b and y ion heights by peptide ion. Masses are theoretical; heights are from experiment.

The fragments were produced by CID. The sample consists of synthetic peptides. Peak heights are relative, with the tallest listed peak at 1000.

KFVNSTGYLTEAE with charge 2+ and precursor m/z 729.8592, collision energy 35
> mass=219.098, height=129 y2
> mass=276.171, height=28 b2
> mass=339.184, height=3 b6^2+
> mass=348.140, height=86 y3
> mass=375.239, height=107 b3
> mass=449.188, height=286 y4
> mass=449.227, height=286 b8^2+
> mass=489.282, height=60 b4
> mass=505.769, height=20 b9^2+
> mass=556.293, height=53 b10^2+
> mass=562.272, height=323 y5
> mass=576.314, height=101 b5
> mass=620.814, height=356 b11^2+
> mass=656.333, height=1000 b12^2+
> mass=677.362, height=239 b6
> mass=734.383, height=24 b7
> mass=782.357, height=171 y7
> mass=883.404, height=130 y8
> mass=897.446, height=540 b8
> mass=970.436, height=111 y9
> mass=1010.531, height=903 b9
> mass=1084.479, height=196 y10
> mass=1111.578, height=480 b10
> mass=1183.548, height=177 y11
> mass=1240.621, height=718 b11
> mass=1311.658, height=120 b12
> mass=1330.616, height=19 y12

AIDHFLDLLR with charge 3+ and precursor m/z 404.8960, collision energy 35
> mass=144.605, height=1 y2^2+
> mass=175.119, height=14 y1
> mass=185.128, height=55 b2
> mass=201.147, height=15 y3^2+
> mass=219.111, height=1 b4^2+
> mass=258.661, height=10 y4^2+
> mass=288.203, height=46 y2
> mass=292.645, height=2 b5^2+
> mass=300.155, height=2 b3
> mass=315.203, height=4 y5^2+
> mass=349.187, height=34 b6^2+
> mass=388.737, height=6 y6^2+
> mass=401.287, height=1 y3
> mass=437.214, height=5 b4
> mass=457.266, height=16 y7^2+
> mass=463.243, height=20 b8^2+
> mass=514.780, height=1000 y8^2+
> mass=516.314, height=124 y4
> mass=519.785, height=2 b9^2+
> mass=571.322, height=50 y9^2+
> mass=584.283, height=21 b5
> mass=629.398, height=14 y5
> mass=697.367, height=11 b6
> mass=776.466, height=12 y6
> mass=812.394, height=15 b7
> mass=925.478, height=1 b8
> mass=1038.562, height=1 b9

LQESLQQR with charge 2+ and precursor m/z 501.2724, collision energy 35
> mass=175.119, height=23 y1
> mass=242.150, height=352 b2
> mass=272.664, height=4 y4^2+
> mass=303.178, height=70 y2
> mass=371.193, height=138 b3
> mass=380.701, height=3 y6^2+
> mass=431.236, height=136 y3
> mass=444.730, height=88 y7^2+
> mass=458.225, height=27 b4
> mass=544.320, height=53 y4
> mass=571.309, height=45 b5
> mass=631.352, height=290 y5
> mass=699.367, height=33 b6
> mass=760.395, height=1000 y6
> mass=827.426, height=35 b7
> mass=888.453, height=8 y7

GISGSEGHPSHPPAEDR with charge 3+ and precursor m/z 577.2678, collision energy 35
> mass=171.113, height=11 b2
> mass=175.119, height=17 y1
> mass=210.098, height=1 y3^2+
> mass=258.145, height=22 b3
> mass=290.146, height=34 y2
> mass=294.143, height=13 y5^2+
> mass=315.166, height=8 b4
> mass=342.669, height=181 y6^2+
> mass=363.164, height=13 b8^2+
> mass=402.198, height=14 b5
> mass=411.199, height=23 y7^2+
> mass=411.691, height=23 b9^2+
> mass=419.188, height=7 y3
> mass=454.715, height=12 y8^2+
> mass=490.226, height=15 y4
> mass=503.241, height=167 y9^2+
> mass=523.736, height=82 b11^2+
> mass=531.241, height=26 b6
> mass=572.263, height=5 b12^2+
> mass=587.278, height=43 y5
> mass=588.262, height=20 b7
> mass=600.281, height=135 y11^2+
> mass=620.789, height=5 b13^2+
> mass=656.307, height=9 b14^2+
> mass=664.803, height=71 y12^2+
> mass=684.331, height=87 y6
> mass=708.319, height=106 y13^2+
> mass=720.829, height=70 b15^2+
> mass=725.321, height=64 b8
> mass=736.829, height=201 y14^2+
> mass=778.342, height=79 b16^2+
> mass=780.345, height=1000 y15^2+
> mass=821.390, height=8 y7
> mass=822.374, height=9 b9
> mass=908.422, height=9 y8
> mass=909.406, height=10 b10
> mass=1005.475, height=22 y9
> mass=1046.465, height=67 b11
> mass=1142.534, height=1 y10

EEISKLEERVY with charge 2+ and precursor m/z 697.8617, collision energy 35
> mass=259.092, height=141 b2
> mass=281.150, height=21 y2
> mass=294.155, height=10 b5^2+
> mass=372.177, height=57 b3
> mass=415.219, height=66 b7^2+
> mass=437.251, height=250 y3
> mass=459.209, height=42 b4
> mass=468.761, height=101 y7^2+
> mass=512.277, height=231 y8^2+
> mass=557.791, height=139 b9^2+
> mass=566.293, height=688 y4
> mass=568.819, height=552 y9^2+
> mass=587.304, height=47 b5
> mass=607.325, height=308 b10^2+
> mass=633.340, height=181 y10^2+
> mass=695.336, height=1 y5
> mass=700.388, height=11 b6
> mass=808.420, height=1000 y6
> mass=829.430, height=114 b7
> mass=936.515, height=263 y7
> mass=958.473, height=44 b8
> mass=1023.547, height=414 y8
> mass=1114.574, height=17 b9
> mass=1136.631, height=77 y9
> mass=1213.642, height=8 b10
> mass=1265.674, height=1 y10

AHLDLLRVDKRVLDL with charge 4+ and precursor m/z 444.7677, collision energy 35
> mass=132.102, height=59 y1
> mass=161.597, height=1 b3^2+
> mass=209.103, height=487 b2
> mass=219.111, height=5 b4^2+
> mass=247.129, height=81 y2
> mass=248.497, height=11 y6^3+
> mass=273.833, height=3 b7^3+
> mass=286.840, height=2 y7^3+
> mass=306.855, height=86 b8^3+
> mass=308.195, height=4 y5^2+
> mass=319.862, height=3 y8^3+
> mass=322.187, height=111 b3
> mass=332.195, height=5 b6^2+
> mass=345.198, height=4 b9^3+
> mass=360.213, height=8 y3
> mass=371.896, height=21 y9^3+
> mass=372.242, height=812 y6^2+
> mass=387.896, height=40 b10^3+
> mass=409.591, height=17 y10^3+
> mass=410.245, height=66 b7^2+
> mass=437.214, height=142 b4
> mass=447.286, height=2 y11^3+
> mass=459.281, height=7 y4
> mass=459.780, height=7 b8^2+
> mass=472.953, height=67 b12^3+
> mass=485.628, height=186 y12^3+
> mass=517.293, height=1000 b9^2+
> mass=557.341, height=41 y9^2+
> mass=569.009, height=178 y14^3+
> mass=613.883, height=129 y10^2+
> mass=615.382, height=21 y5
> mass=659.391, height=6 b11^2+
> mass=663.382, height=42 b6
> mass=670.425, height=143 y11^2+
> mass=708.925, height=2 b12^2+
> mass=727.938, height=171 y12^2+
> mass=743.477, height=13 y6
> mass=765.467, height=1 b13^2+
> mass=784.480, height=6 y13^2+
> mass=819.484, height=1 b7
> mass=858.504, height=1 y7
> mass=918.552, height=1 b8
> mass=957.573, height=1 y8
> mass=1033.579, height=3 b9
> mass=1161.674, height=1 b10

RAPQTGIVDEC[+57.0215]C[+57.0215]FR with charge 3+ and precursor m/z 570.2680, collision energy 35
> mass=175.119, height=70 y1
> mass=227.132, height=42 b4^2+
> mass=228.146, height=28 b2
> mass=241.613, height=13 y3^2+
> mass=306.167, height=88 b6^2+
> mass=322.187, height=241 y2
> mass=325.198, height=14 b3
> mass=362.709, height=484 b7^2+
> mass=386.149, height=79 y5^2+
> mass=412.243, height=733 b8^2+
> mass=443.663, height=391 y6^2+
> mass=453.257, height=85 b4
> mass=469.756, height=341 b9^2+
> mass=482.218, height=257 y3
> mass=493.197, height=628 y7^2+
> mass=534.278, height=667 b10^2+
> mass=549.739, height=106 y8^2+
> mass=554.305, height=104 b5
> mass=578.250, height=7 y9^2+
> mass=611.326, height=468 b6
> mass=614.293, height=319 b11^2+
> mass=628.774, height=40 y10^2+
> mass=642.249, height=465 y4
> mass=692.803, height=6 y11^2+
> mass=694.308, height=253 b12^2+
> mass=724.410, height=964 b7
> mass=741.329, height=38 y12^2+
> mass=767.842, height=786 b13^2+
> mass=771.291, height=295 y5
> mass=776.848, height=30 y13^2+
> mass=823.478, height=237 b8
> mass=886.318, height=1000 y6
> mass=938.505, height=70 b9
> mass=985.387, height=345 y7
> mass=1067.548, height=26 b10
> mass=1098.471, height=20 y8
> mass=1155.492, height=6 y9
> mass=1227.579, height=2 b11

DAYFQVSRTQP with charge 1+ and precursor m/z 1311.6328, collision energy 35
> mass=497.203, height=10 b4
> mass=501.278, height=5 y4
> mass=588.310, height=7 y5
> mass=625.262, height=10 b5
> mass=687.378, height=7 y6
> mass=724.330, height=20 b6
> mass=811.362, height=8 b7
> mass=815.437, height=10 y7
> mass=962.505, height=12 y8
> mass=967.463, height=66 b8
> mass=1068.511, height=31 b9
> mass=1125.569, height=25 y9
> mass=1196.569, height=1000 b10
> mass=1196.606, height=1000 y10